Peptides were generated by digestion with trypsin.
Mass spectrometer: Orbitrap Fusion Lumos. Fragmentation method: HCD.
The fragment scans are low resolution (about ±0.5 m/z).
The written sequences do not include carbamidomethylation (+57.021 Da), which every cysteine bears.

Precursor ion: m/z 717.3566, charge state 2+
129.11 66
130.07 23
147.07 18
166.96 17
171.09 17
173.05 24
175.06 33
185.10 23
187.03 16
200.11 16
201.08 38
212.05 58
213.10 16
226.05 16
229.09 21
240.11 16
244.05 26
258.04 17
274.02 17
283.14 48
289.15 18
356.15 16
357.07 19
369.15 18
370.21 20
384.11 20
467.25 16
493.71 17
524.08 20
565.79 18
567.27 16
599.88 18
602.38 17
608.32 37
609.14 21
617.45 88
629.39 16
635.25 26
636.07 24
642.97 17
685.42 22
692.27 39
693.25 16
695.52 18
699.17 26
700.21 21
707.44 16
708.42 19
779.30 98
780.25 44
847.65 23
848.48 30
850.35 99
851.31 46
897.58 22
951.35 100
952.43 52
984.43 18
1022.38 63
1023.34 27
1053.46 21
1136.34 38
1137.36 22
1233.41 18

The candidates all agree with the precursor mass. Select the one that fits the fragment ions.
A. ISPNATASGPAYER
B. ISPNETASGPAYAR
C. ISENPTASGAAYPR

A: ISPNATASGPAYER.

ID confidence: very strong
Marked peaks: 173.05 a2, 175.06 y1, 201.08 b2, 384.11 a4, 467.25 y3, 567.27 b6-NH3, 617.45 y12 2+, 635.25 y5, 692.27 y6, 693.25 y6 13C, 708.42 prec-H2O 2+, 779.30 y7, 780.25 y7 13C, 850.35 y8, 851.31 y8 13C, 951.35 y9, 952.43 y9 13C, 1022.38 y10, 1023.34 y10 13C, 1136.34 y11, 1137.36 y11 13C, 1233.41 y12